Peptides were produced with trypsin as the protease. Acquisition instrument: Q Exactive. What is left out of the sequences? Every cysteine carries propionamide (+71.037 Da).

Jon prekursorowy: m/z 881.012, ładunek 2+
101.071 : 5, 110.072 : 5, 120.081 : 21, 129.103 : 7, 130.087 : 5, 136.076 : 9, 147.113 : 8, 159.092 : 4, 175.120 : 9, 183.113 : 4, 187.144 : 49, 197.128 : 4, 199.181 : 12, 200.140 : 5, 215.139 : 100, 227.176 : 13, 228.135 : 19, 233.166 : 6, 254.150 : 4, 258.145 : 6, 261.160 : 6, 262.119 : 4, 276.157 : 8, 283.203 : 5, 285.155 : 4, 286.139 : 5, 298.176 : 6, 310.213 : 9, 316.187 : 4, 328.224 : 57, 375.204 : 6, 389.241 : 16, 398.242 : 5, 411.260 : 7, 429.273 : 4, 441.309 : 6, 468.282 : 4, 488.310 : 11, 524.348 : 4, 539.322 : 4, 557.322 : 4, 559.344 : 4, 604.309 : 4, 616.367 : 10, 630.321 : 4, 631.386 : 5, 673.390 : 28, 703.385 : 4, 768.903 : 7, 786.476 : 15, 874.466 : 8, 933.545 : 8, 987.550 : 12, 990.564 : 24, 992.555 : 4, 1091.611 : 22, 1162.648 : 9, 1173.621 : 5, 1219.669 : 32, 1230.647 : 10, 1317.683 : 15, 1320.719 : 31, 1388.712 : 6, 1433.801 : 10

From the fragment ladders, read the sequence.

From precursor m/z 881.012 and charge 2+, the neutral mass comes to 1760.009 Da.

y ions read from the C-terminal end; the starting point is water plus a proton (19.018):
y1 147.113: +128.095 = K
y2 276.157: +129.044 = E
y3 389.241: +113.084 = L/I
y4 488.310: +99.069 = V
y5 559.344: +71.034 = A
y6 616.367: +57.023 = G
y7 673.390: +57.023 = G
y8 786.476: +113.086 = L/I
y9 933.545: +147.069 = F
y10 990.564: +57.019 = G
y11 1091.611: +101.047 = T
y12 1162.648: +71.037 = A
y13 1219.669: +57.021 = G
y14 1320.719: +101.050 = T
y15 1433.801: +113.082 = L/I
Step from the final y ion to the whole peptide (MH+): 327.22 = an unassigned stretch

b series, reading in from the N-terminus, initial value a proton (1.007):
b2 215.139: +214.132 = maybe L/I + T; order not shown
b3 328.224: +113.085 = L/I
b4 441.309: +113.085 = L/I

Partial sequence: [214.132]LLTGATGFLGGAVLEK. Mass does not tell L from I, so L stands for either.

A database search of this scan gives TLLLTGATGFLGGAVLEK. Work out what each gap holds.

- TL: calculated 214.132, observed 214.132
Calculated mass 1760.008 Da; observed 1760.009 Da.

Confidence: confident, 99%
What each peak is:
b2 215.139
b3 328.224
a2 187.144
y13 1219.669
y14 1320.719
y7 673.390
y10 990.564
y11 1091.611
imm(F) 120.081
LGG internal 228.135
y3 389.241
y8 786.476
LL internal 227.176
LL-CO internal 199.181
y4 488.310
y6 616.367
y15 1433.801
b3-H2O 310.213
y12 1162.648
y1 147.113
y9 933.545
y2 276.157
y1-H2O 129.103
b4 441.309
FL-CO internal 233.166
GFLG internal 375.204
FL internal 261.160
y2-H2O 258.145
y1-NH3 130.087
b5-H2O 524.348
y5 559.344
b2-H2O 197.128
GGAV internal 285.155